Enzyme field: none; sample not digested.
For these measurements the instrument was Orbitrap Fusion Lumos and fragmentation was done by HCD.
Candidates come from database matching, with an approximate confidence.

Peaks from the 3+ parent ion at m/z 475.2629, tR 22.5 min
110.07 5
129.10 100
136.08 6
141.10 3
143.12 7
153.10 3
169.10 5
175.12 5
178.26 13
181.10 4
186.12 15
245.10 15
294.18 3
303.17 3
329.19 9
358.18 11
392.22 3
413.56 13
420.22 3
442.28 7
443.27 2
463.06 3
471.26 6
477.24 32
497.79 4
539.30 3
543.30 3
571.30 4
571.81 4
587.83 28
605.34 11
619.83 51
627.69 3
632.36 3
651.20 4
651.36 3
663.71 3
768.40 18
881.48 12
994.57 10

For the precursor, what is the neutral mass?
The value is 1422.767 Da, the product of (m/z − 1.00728) and 3.

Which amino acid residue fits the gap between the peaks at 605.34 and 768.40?
A residue mass of 163.06, that of tyrosine (Y), matches the observed gap of 163.06.

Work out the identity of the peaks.
175.12 = y1 | 420.22 = y4 | 477.24 = y5 | 605.34 = y6 | 303.17 = y6^2 | 768.40 = y7 | 881.48 = y8 | 994.57 = y9 | 497.79 = y9^2 | 571.30 = y10^2 | 619.83 = y11^2 | 413.56 = y11^3 | 186.12 = b2 | 543.30 = b5 | 539.30 = y10-64^2 | 587.83 = y11-64^2 | 169.10 = b2-17 | 245.10 = int(PM[Oxidation]) | 358.18 = int(PM[Oxidation]I) | 471.26 = int(PM[Oxidation]II) | 136.08 = immonium Y | 571.81 = y10^2 M+1

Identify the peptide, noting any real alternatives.
GKPM[Oxidation]IIYKGGTSR
Probability: 0.99